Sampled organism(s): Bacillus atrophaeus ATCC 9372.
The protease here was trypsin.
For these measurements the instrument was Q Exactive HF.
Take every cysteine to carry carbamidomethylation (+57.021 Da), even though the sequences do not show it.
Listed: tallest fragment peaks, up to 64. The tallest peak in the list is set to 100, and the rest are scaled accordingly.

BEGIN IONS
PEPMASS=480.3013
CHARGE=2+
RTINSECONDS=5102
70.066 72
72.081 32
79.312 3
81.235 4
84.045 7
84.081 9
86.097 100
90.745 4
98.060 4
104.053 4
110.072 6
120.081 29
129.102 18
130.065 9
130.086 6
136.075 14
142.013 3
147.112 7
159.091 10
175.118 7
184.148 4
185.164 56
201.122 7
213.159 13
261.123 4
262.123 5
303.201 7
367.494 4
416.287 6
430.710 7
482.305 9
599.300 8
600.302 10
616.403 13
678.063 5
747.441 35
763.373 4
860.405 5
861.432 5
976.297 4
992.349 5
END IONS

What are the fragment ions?
72.081 imm(V), 84.081 imm(K-NH3), 86.097 imm(L/I), 104.053 imm(M), 129.102 y1-H2O, 130.086 y1-NH3, 147.112 y1, 185.164 a2, 201.122 int(TV), 213.159 b2, 303.201 y3, 416.287 y4, 616.403 y6, 747.441 y7

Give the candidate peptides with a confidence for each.
#1 VIMTVLGVK (99%)

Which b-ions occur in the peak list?
b2.